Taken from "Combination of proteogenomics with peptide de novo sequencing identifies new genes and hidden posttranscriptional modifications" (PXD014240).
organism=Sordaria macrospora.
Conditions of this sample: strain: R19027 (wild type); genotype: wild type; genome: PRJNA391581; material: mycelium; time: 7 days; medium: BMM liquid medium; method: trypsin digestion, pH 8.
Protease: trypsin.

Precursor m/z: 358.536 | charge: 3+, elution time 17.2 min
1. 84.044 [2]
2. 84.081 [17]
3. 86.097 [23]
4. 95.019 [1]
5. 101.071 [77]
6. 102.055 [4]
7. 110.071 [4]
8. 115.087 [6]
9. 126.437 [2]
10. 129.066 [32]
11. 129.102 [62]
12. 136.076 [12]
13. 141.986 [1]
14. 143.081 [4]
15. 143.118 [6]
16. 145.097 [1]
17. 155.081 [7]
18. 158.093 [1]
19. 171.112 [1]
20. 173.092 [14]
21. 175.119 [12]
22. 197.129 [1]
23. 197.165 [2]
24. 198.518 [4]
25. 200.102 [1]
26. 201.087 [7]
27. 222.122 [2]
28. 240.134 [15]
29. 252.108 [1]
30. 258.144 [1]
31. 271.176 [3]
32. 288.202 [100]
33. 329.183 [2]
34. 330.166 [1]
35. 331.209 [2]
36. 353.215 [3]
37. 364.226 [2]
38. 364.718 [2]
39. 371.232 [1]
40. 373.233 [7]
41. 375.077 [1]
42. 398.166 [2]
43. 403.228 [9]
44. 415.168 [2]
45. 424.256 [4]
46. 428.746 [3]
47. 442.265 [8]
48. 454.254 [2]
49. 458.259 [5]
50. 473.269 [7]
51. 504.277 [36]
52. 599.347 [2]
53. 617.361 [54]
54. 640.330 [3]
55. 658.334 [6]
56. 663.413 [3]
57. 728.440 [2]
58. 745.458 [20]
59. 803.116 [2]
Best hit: GAAEKLTDLR (prob. 99%)
Modifications: none; Chemical formula: C45H80N14O16; Calculated monoisotopic mass: 1072.5877 Da; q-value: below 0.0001; Species: Sordaria macrospora; Residues whose order the peaks leave open: G1-A2
Peak assignments: {"84.044": "Imm-E-H2O", "84.081": "Imm-K-NH3", "86.097": "Imm-L/I", "101.071": "a2", "102.055": "Imm-E", "115.087": "internal AA-CO", "129.066": "b2", "143.081": "internal AA", "158.093": "y1-NH3", "173.092": "internal AE-CO", "175.119": "y1", "200.102": "b3", "201.087": "internal AE", "240.134": "internal EK-H2O", "258.144": "internal EK", "271.176": "y2-NH3", "288.202": "y2", "329.183": "internal AEK", "330.166": "internal LTD", "364.226": "y6-H2O(2+)", "364.718": "y6-NH3(2+)", "373.233": "y6(2+)", "403.228": "y3", "428.746": "y7-H2O(2+)", "442.265": "internal AEKL", "458.259": "internal KLTD", "473.269": "y8(2+)", "504.277": "y4", "599.347": "y5-H2O", "617.361": "y5", "745.458": "y6"}